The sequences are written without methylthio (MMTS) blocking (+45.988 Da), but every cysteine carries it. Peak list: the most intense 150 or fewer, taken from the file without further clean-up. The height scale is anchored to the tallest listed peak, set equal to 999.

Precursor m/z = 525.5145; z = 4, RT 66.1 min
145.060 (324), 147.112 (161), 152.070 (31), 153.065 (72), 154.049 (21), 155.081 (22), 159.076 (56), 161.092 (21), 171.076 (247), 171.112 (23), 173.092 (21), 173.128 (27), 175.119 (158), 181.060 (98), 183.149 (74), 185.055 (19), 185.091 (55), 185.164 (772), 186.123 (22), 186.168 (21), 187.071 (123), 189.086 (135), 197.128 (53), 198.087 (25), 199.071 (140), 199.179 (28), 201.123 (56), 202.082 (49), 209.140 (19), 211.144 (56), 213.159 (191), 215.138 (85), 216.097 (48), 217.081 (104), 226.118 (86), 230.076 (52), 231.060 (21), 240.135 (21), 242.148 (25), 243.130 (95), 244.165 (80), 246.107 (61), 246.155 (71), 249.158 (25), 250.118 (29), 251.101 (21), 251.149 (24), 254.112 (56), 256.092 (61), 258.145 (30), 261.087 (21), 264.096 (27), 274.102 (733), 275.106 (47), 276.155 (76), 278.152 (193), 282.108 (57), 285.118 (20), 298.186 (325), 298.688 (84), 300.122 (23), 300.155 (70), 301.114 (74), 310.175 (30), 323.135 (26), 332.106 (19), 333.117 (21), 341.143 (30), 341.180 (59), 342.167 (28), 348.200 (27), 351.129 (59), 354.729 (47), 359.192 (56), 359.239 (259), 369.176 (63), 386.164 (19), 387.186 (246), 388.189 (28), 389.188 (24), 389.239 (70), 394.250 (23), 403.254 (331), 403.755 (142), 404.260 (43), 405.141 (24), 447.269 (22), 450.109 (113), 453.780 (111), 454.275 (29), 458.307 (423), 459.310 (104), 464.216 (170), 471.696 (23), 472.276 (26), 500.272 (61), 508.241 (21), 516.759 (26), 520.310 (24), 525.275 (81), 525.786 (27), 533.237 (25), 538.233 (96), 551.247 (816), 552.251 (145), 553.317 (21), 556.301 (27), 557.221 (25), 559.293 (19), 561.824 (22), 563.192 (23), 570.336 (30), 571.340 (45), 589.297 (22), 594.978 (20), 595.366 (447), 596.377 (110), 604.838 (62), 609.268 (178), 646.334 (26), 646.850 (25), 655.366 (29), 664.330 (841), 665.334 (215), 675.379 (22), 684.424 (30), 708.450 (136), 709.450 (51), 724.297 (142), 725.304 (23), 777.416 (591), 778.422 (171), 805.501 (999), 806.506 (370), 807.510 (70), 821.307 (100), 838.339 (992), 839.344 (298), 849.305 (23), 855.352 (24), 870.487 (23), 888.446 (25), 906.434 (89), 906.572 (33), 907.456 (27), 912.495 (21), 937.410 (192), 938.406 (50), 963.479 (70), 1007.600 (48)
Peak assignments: y1 = 175.119; y2 = 246.155; y3 = 359.239; y4 = 458.307; y5 = 595.366; y5²⁺ = 298.186; y6 = 708.450; y6²⁺ = 354.729; y7 = 805.501; y7²⁺ = 403.254; y8²⁺ = 453.780; y9 = 1007.600; y11²⁺ = 604.838; y12²⁺ = 655.366; y15³⁺ = 556.301; b2 = 217.081; y12-NH3²⁺ = 646.850; b2-H2O = 199.071; b3-H2O = 300.122; a2 = 189.086; int TTP = 300.155; int TDD = 332.106; int PLH = 348.200; int PLHV = 447.269; y5²⁺ iso1 = 298.688; y7²⁺ iso1 = 403.755; y7²⁺ iso2 = 404.260; y4 iso1 = 459.310; y6 iso1 = 709.450; y7 iso1 = 806.506; y7 iso2 = 807.510
Possible identities: {"ESTDDNKTSNTTPLHVLAR": "99%"}
Elemental formula: C86H143N27O34
Theoretical neutral mass: 2098.0291 Da
Share of listed intensity explained: 29%
Backbone bonds with an ion: 13 of 18
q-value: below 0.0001
From protein: Protein arginine N-methyltransferase 2 (RMT2, Q03305)
Species: Saccharomyces cerevisiae
Order taken from the database: E1-S2, T3-D4, D5-K7, S9-N10

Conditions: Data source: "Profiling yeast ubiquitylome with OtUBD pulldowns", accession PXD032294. The sample originates from Saccharomyces cerevisiae. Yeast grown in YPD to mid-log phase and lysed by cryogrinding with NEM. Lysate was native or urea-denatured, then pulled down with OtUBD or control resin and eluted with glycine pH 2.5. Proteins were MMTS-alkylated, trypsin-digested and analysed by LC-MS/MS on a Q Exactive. Conditions of this sample: material: whole cell lysate, affinity pulldown eluate; medium: YPD; time: mid-exponential phase. Digestion: trypsin. Spectra were acquired on Q Exactive.